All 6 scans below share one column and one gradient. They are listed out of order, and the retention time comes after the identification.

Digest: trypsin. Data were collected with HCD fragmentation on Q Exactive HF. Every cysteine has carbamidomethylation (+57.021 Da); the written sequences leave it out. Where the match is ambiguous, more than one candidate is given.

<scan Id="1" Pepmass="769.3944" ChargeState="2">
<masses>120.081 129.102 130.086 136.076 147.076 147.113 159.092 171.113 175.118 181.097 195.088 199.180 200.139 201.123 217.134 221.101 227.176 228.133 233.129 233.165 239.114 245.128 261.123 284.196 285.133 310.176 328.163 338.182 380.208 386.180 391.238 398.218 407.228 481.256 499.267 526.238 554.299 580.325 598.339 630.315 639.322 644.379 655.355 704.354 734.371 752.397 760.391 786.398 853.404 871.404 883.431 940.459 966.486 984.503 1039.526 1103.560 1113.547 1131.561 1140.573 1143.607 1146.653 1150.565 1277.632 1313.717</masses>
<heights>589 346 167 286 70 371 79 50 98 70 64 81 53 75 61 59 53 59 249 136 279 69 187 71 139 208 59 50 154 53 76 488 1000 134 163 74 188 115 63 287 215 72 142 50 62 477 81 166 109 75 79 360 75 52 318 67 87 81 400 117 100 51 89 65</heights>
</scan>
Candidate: LFHTVGMPTFPYK, 0.99
Labelled peaks: 407.228 y3, 120.081 Imm-F, 398.218 b3, 752.397 y6, 1140.573 y10, 147.113 y1, 940.459 y8, 129.102 y1-H2O, 1039.526 y9, 630.315 y11-H2O++, 136.076 Imm-Y, 239.114 int. HT, 233.129 int. PY-CO, 639.322 y11++, 310.176 y2, 554.299 y4, 261.123 int. PY, 130.086 y1-NH3, 786.398 b7, 499.267 b4, 380.208 b3-H2O, 655.355 b6, 285.133 int. FH, 233.165 a2, 481.256 b4-H2O, 580.325 b5-H2O, 1277.632 y11, 1113.547 b10-H2O, 1131.561 b10, 760.391 precursor-H2O++, 883.431 y7, 966.486 b9-H2O, 201.123 int. TV, 245.128 int. FP, 598.339 b5, 217.134 int. FP-CO, 221.101 int. HT-H2O, 386.180 int. FHT, 984.503 b9, 338.182 int. HTV
tR = 39.0 min

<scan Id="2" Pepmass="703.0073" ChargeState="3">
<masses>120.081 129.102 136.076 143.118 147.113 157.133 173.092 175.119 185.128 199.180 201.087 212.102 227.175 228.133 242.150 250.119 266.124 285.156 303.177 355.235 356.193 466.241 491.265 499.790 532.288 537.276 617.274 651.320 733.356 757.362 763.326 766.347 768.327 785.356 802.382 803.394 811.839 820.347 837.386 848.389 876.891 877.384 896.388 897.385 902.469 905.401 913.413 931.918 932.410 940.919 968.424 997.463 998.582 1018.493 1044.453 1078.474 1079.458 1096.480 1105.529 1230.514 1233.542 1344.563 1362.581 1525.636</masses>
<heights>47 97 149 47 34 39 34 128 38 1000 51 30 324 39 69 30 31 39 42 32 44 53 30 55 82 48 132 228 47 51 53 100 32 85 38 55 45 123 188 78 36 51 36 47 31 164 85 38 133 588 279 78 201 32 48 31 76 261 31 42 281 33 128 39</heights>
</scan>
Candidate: IIAGLNYEHQMADNAYQR, 0.99
Labelled peaks: 199.180 a2, 940.919 y16++, 227.175 b2, 1233.542 y10, 968.424 y8, 1096.480 y9, 651.320 y5, 837.386 y7, 905.401 y15++, 136.076 Imm-Y, 932.410 y16-NH3++, 617.274 y10++, 175.119 y1, 1362.581 y11, 820.347 y13++, 766.347 y6, 997.463 y17++, 1079.458 y9-NH3, 242.150 int. IAG, 763.326 y12++, 466.241 y3, 537.276 y4, 811.839 y13-NH3++, 356.193 int. AGLN, 303.177 y2, 157.133 int. IA-CO, 285.156 int. GLN, 228.133 int. LN, 1525.636 y12, 185.128 int. IA, 931.918 y16-H2O++, 896.388 y15-H2O++, 876.891 y14++, 1344.563 y11-H2O, 355.235 b4, 266.124 int. HQ, 1078.474 y9-H2O
tR = 32.9 min

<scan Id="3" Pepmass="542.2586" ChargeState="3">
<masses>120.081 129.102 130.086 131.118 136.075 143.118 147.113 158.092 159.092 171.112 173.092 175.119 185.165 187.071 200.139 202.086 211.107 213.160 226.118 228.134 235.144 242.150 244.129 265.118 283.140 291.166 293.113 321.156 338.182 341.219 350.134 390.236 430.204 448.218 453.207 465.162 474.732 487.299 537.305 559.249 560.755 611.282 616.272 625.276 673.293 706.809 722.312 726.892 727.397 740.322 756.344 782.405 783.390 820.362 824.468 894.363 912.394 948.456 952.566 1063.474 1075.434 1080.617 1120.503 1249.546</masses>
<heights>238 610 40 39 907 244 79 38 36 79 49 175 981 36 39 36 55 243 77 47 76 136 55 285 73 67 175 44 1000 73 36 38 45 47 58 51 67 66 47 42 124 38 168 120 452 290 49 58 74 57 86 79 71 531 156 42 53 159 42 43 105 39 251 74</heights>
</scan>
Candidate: LVYEGDKFGYDYR, 0.99
Labelled peaks: 338.182 y2, 185.165 a2, 136.075 Imm-Y, 820.362 y6, 673.293 y5, 706.809 y11++, 265.118 int. YE-CO, 1120.503 y9, 213.160 b2, 120.081 Imm-F, 293.113 int. YE, 175.119 y1, 616.272 y4, 948.456 y7, 560.755 y9++, 625.276 y10++, 756.344 y12++, 1249.546 y10, 474.732 y7++, 453.207 y3, 244.129 int. DK, 465.162 int. YEGD, 448.218 int. GDKF, 321.156 y2-NH3, 1063.474 y8, 158.092 y1-NH3, 187.071 int. EG, 350.134 int. YEG
tR = 32.3 min

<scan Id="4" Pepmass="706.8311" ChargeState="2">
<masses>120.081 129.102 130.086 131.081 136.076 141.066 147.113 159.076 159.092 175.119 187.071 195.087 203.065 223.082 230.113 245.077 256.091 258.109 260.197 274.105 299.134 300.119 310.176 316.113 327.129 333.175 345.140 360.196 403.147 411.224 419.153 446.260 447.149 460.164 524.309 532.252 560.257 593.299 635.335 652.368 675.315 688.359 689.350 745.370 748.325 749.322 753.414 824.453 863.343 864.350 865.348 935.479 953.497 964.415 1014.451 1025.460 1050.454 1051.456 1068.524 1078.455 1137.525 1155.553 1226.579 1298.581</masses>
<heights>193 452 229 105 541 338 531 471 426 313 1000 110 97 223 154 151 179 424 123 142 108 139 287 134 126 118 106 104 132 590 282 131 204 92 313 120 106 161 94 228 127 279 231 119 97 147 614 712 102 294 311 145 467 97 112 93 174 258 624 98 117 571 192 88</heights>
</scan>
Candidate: ADASDEATQITYK, 0.99
Labelled peaks: 187.071 b2, 824.453 y7, 1068.524 y9, 753.414 y6, 411.224 y3, 1155.553 y10, 136.076 Imm-Y, 147.113 y1, 159.076 a2, 953.497 y8, 129.102 y1-H2O, 258.109 b3, 524.309 y4, 310.176 y2, 130.086 y1-NH3, 652.368 y5, 1226.579 y11, 256.091 int. DAS-H2O, 230.113 a3, 245.077 int. DE, 935.479 y8-H2O, 274.105 int. DAS, 316.113 int. DEA, 403.147 int. ASDE, 327.129 b4-H2O, 345.140 b4, 203.065 int. SD, 635.335 y5-NH3, 460.164 b5
tR = 22.6 min

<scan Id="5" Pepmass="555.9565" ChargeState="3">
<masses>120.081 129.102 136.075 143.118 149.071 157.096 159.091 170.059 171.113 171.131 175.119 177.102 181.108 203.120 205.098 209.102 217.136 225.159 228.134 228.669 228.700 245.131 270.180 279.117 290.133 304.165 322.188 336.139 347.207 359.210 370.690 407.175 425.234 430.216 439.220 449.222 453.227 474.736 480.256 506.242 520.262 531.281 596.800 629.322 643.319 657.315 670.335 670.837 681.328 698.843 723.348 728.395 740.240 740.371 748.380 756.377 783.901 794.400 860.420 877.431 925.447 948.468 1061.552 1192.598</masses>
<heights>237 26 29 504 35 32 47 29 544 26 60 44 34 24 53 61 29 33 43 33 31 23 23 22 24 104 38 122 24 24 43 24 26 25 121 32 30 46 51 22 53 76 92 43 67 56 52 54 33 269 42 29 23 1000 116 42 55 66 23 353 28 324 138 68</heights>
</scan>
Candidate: VAVGFMLAHPYGFTR, 0.99
Labelled peaks: 740.371 y6, 171.113 b2, 143.118 a2, 877.431 y7, 948.468 y8, 698.843 y12++, 120.081 Imm-F, 1061.552 y9, 336.139 int. GFM, 439.220 y7++, 748.380 y13++, 304.165 int. VGF, 596.800 y10++, 531.281 y9++, 1192.598 y10, 643.319 y5, 209.102 int. AH, 175.119 y1, 783.901 y14++, 670.837 y11++ M+1, 205.098 int. GF, 670.335 y11++, 480.256 y4, 474.736 y8++, 177.102 int. GF-CO, 228.134 int. AVG, 370.690 y6++, 723.348 y6-NH3, 322.188 int. LAH, 181.108 int. AH-CO, 157.096 int. VG, 449.222 int. GFML, 453.227 int. MLAH, 217.136 int. ML-CO, 136.075 Imm-Y, 129.102 int. VG-CO, 430.216 y7-H2O++, 270.180 b3, 245.131 int. ML, 279.117 int. FM
tR = 41.1 min

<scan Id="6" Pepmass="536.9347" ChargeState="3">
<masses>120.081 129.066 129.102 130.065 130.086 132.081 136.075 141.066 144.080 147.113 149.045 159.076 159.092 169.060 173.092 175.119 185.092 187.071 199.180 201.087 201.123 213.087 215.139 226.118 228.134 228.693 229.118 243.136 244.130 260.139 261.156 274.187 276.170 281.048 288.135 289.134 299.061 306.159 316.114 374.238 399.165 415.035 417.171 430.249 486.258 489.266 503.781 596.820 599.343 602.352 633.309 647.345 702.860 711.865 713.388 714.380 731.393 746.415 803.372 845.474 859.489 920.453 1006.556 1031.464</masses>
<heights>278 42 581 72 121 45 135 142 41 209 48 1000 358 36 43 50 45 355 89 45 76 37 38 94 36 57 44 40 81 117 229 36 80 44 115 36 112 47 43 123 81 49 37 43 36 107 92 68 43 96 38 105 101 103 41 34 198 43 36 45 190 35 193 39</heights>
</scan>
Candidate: DAETWFKELDINK, 0.99
Labelled peaks: 159.076 a2, 129.102 y1-H2O, 159.092 Imm-W, 187.071 b2, 120.081 Imm-F, 261.156 y2, 147.113 y1, 731.393 y6, 1006.556 y8, 859.489 y7, 374.238 y3, 130.086 y1-NH3, 260.139 int. TW-CO, 288.135 int. TW, 489.266 y4, 647.345 y10++, 711.865 y11++, 702.860 y11-H2O++, 602.352 y5, 503.781 y8++, 244.130 y2-NH3, 276.170 int. FK, 201.123 int. LD-CO, 596.820 y9++, 201.087 int. AE, 229.118 int. LD, 316.114 b3, 173.092 int. AE-CO, 430.249 y7++, 713.388 y6-H2O, 228.134 int. IN, 169.060 b2-H2O, 486.258 int. KELD
tR = 43.1 min